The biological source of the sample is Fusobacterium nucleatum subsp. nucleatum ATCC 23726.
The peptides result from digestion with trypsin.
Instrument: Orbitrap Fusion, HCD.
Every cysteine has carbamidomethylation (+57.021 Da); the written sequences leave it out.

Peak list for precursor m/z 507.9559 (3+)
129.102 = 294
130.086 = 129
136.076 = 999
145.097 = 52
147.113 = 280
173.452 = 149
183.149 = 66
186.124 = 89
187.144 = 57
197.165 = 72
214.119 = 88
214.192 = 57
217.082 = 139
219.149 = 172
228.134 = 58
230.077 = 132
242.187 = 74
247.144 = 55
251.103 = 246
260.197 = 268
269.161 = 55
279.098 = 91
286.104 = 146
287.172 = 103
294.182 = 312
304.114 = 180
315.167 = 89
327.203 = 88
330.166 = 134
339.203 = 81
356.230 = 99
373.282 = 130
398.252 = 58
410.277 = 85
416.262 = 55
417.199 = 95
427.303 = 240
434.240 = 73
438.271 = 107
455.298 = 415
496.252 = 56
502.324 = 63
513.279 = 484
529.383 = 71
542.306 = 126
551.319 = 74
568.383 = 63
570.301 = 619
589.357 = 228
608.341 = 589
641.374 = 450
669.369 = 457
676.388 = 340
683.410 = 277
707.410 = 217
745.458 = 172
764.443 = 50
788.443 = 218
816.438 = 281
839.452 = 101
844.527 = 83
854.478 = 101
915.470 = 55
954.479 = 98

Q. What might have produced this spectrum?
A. KINVLDYSSEILK
How sure: high, 99%
Not ruled out: nothing close

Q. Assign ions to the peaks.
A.
y1+	147.113
y2+	260.197
y3+	373.282
y3++	187.144
y4+	502.324
y5+	589.357
y6+	676.388
y7+	839.452
y8+	954.479
b2+	242.187
b3+	356.230
b4+	455.298
b5+	568.383
b6+	683.410
y1-H2O+	129.102
y1-NH3+	130.086
b3-NH3+	339.203
b4-NH3+	438.271
b4-H2O++	219.149
a2+	214.192
a4+	427.303
internal SSE-H2O	286.104
internal SSE	304.114
internal INV	327.203
internal SEI	330.166
internal SSEI	417.199
Imm-Y	136.076
Apparently also in the isolation window: RLGADGVFVGSGIFK, charge 3, m/z 508.29; its peaks: y2+ 294.182, b4+ 398.252, b5+ 513.279, y5+ 551.319, b6+ 570.301, y6+ 608.341, b7+ 669.369, y7+ 707.410, b8+ 816.438, y8+ 854.478